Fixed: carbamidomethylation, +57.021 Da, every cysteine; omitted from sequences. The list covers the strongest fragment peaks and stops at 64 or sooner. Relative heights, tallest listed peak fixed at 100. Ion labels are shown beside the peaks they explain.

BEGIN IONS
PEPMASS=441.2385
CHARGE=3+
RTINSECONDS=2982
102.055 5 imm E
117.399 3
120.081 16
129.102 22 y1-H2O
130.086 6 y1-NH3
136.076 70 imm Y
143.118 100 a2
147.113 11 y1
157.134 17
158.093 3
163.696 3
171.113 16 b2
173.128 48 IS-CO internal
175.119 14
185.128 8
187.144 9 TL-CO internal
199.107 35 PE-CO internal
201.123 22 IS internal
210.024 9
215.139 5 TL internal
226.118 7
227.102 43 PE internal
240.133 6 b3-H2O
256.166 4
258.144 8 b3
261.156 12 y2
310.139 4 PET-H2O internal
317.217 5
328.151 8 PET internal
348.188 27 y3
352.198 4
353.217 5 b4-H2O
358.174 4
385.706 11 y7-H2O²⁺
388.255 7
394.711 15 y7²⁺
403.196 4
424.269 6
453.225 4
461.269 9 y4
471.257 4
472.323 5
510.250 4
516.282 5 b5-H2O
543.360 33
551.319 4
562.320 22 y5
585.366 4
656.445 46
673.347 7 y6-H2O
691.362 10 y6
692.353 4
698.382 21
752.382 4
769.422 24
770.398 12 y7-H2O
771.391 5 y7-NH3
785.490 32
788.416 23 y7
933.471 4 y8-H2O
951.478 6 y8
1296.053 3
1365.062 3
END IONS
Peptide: GISIYPETLSNK
Estimated probability: 99%
Modified residues: none
Elemental formula: C59H96N14O20
Calculated monoisotopic mass: 1320.6925 Da
Error: +0.9 ppm
Explained intensity: 66%
Bond coverage: 10 of 11
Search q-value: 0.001
Precursor neutral mass: 1320.694 Da
Stretches of unproven order: G1-I2

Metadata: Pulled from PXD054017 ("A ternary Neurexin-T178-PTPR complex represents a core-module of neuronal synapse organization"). The study's record names Mus musculus and Rattus norvegicus. The sample: genotype: T178B knockdown (shRNA); treatment: affinity purification with anti-PTPRS; method: Q Exactive HF-X, HCD top25. The proteins were cleaved with trypsin.